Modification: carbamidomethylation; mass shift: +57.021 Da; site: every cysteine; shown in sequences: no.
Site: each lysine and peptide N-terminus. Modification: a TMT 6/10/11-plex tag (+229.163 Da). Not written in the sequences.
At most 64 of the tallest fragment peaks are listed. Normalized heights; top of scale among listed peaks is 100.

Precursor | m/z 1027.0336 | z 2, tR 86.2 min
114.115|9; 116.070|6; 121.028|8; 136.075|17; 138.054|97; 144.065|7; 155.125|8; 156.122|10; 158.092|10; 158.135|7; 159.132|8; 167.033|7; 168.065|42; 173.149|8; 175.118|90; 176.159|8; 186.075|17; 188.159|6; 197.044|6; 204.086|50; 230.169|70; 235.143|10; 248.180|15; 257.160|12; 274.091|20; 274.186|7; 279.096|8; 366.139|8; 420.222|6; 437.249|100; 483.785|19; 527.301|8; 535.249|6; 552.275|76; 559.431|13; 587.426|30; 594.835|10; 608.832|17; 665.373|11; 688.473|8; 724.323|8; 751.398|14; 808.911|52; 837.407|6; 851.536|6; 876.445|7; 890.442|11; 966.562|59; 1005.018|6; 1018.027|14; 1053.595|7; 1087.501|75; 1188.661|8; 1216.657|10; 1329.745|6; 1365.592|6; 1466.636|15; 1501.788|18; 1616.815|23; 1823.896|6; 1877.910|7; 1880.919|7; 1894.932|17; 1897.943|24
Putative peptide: KTYDSYLGDDYVR
Chance of being right: 99%
Monoisotopic mass: 2052.0570 Da; Precursor error: -2.1 ppm; Matched intensity: 63%; Cleavages seen: 11 of 12; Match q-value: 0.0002; Protein match: Serotransferrin (TF, Q29443); Taxon: Bos taurus; Measured neutral mass: 2052.053 Da
Labelled peaks:
114.115|9 = unknown; 116.070|6 = unknown; 121.028|8 = unknown; 136.075|17 = immonium Y; 138.054|97 = unknown; 144.065|7 = unknown; 155.125|8 = unknown; 156.122|10 = unknown; 158.092|10 = y1-NH3; 158.135|7 = unknown; 159.132|8 = unknown; 167.033|7 = unknown; 168.065|42 = unknown; 173.149|8 = unknown; 175.118|90 = y1; 176.159|8 = unknown; 186.075|17 = unknown; 188.159|6 = unknown; 197.044|6 = unknown; 204.086|50 = unknown; 230.169|70 = intact tag; 235.143|10 = unknown; 248.180|15 = unknown; 257.160|12 = y2-NH3; 274.091|20 = unknown; 274.186|7 = y2; 279.096|8 = internal YD; 366.139|8 = unknown; 420.222|6 = y3-NH3; 437.249|100 = y3; 483.785|19 = unknown; 527.301|8 = unknown; 535.249|6 = y4-NH3; 552.275|76 = y4; 559.431|13 = a1; 587.426|30 = b1; 594.835|10 = unknown; 608.832|17 = b6++; 665.373|11 = b7++; 688.473|8 = b2; 724.323|8 = y6; 751.398|14 = b9++; 808.911|52 = b10++; 837.407|6 = y7; 851.536|6 = b3; 876.445|7 = unknown; 890.442|11 = b11++; 966.562|59 = b4; 1005.018|6 = unknown; 1018.027|14 = p-H2O++; 1053.595|7 = b5; 1087.501|75 = y9; 1188.661|8 = a6; 1216.657|10 = b6; 1329.745|6 = b7; 1365.592|6 = y11; 1466.636|15 = y12; 1501.788|18 = b9; 1616.815|23 = b10; 1823.896|6 = unknown; 1877.910|7 = unknown; 1880.919|7 = unknown; 1894.932|17 = unknown; 1897.943|24 = unknown

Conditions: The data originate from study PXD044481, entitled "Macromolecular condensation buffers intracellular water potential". The specimen is from Mus musculus. Conditions of this sample: material: primary lung fibroblasts; tmt channels: control, hypoosmotic, hyperosmotic, low temperature, high temperature (duplicates) mixed in one run. Protease: trypsin. MS instrument: Q Exactive | fragmentation: HCD.